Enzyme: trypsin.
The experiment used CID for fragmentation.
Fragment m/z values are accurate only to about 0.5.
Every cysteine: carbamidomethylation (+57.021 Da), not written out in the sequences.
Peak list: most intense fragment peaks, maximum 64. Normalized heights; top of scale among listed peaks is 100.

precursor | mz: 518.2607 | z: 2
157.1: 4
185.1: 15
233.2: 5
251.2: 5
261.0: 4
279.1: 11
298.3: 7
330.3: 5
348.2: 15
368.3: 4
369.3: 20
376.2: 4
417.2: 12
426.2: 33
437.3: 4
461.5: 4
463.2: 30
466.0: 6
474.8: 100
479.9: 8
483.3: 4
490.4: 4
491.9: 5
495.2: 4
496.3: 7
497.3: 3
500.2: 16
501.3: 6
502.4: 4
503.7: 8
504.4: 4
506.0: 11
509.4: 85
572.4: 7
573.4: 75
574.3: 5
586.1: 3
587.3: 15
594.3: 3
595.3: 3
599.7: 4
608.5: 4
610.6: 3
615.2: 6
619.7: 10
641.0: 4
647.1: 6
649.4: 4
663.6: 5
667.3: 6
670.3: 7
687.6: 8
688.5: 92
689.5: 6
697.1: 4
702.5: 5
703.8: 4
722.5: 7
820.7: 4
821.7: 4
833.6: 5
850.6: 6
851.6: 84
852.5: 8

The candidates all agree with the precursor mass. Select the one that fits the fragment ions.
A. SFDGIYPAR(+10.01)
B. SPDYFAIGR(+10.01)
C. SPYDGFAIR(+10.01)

C (SPYDGFAIR(+10.01)). Looking at matched b and y ions, we get 3 for A, 8 for B and 11 for C.

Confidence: 0.99
Peak identities:
b2 or y1	185.1
y2	298.3
b3-H2O	330.3
b3	348.2
y3	369.3
y7-H2O++	417.2
y7++	426.2
b4	463.2
y8++	474.8
prec-H2O++	509.4
y5	573.4
y5 13C	574.3
b6-H2O	649.4
b6	667.3
y6	688.5
y6 13C	689.5
y7	851.6
y7 13C	852.5